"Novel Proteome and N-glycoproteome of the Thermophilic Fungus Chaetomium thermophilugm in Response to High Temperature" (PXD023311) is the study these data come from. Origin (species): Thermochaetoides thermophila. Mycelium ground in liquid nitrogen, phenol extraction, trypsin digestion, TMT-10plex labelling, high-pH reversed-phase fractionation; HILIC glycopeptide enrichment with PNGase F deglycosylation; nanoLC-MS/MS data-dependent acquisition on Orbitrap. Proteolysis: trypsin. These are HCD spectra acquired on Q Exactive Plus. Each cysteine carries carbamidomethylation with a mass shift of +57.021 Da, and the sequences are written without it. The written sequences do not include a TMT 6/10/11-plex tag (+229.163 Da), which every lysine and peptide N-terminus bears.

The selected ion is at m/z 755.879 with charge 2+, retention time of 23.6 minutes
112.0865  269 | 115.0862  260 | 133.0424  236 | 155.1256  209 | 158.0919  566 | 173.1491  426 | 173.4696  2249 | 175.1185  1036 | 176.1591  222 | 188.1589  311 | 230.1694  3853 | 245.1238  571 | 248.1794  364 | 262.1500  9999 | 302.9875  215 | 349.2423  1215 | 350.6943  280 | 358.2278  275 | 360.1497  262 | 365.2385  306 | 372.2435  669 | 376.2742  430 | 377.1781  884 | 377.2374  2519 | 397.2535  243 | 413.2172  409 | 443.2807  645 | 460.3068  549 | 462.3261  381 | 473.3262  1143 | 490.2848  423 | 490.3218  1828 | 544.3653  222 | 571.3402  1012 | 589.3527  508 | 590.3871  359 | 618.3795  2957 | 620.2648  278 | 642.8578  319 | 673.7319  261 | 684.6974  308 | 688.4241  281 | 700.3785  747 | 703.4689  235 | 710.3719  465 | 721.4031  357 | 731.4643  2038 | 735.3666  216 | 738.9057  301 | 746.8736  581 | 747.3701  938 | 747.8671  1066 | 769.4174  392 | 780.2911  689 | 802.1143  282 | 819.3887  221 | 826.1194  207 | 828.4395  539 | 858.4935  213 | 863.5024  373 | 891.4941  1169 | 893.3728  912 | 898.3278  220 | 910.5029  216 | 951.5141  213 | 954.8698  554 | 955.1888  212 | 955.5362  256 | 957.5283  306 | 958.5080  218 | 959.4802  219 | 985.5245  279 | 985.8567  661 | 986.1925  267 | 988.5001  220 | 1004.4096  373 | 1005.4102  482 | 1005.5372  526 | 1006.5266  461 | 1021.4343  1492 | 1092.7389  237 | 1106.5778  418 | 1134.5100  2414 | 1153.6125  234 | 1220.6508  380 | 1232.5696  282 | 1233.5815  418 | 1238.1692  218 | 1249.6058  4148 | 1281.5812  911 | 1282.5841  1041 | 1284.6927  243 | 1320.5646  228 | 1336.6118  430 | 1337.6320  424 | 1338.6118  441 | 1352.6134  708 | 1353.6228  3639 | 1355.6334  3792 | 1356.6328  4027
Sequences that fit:
1. FLQLCNEDSR - confident
Modifications: only the fixed ones
Chemical formula: C61[13C]4H104N17[15N]O21S
Share of listed intensity explained: 54%
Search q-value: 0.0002
Protein match: 2-oxoglutarate dehydrogenase, mitochondrial (CTHT_0001270, G0RZ09)
Protein positions: 811-820
Protein's organism: Chaetomium thermophilum
Observed mass: 1509.743 Da
Peaks accounted for: y2 at 262.1500, b8 at 1249.6058, cleaved tag at 230.1694, b3 at 618.3795, b1 at 377.2374, y9 at 1134.5100, b4 at 731.4643, b2 at 490.3218, y8 at 1021.4343, a1 at 349.2423, b5 at 891.4941, precursor-NH3²⁺ isotope at 747.8671, y1 at 175.1185, precursor-NH3²⁺ at 747.3701, y7 at 893.3728, y3 at 377.1781, y6 at 780.2911, precursor-H2O²⁺ at 746.8736, y2-NH3 at 245.1238, y1-NH3 at 158.0919, b6 at 1005.5372, b8-NH3 isotope at 1233.5815, a2 at 462.3261, a5 at 863.5024, y8-NH3 at 1004.4096, a3 at 590.3871, b8-NH3 at 1232.5696, y5 at 620.2648, Imm-R-NH3 at 112.0865, y3-NH3 at 360.1497, Imm-C(cam) at 133.0424, a4 at 703.4689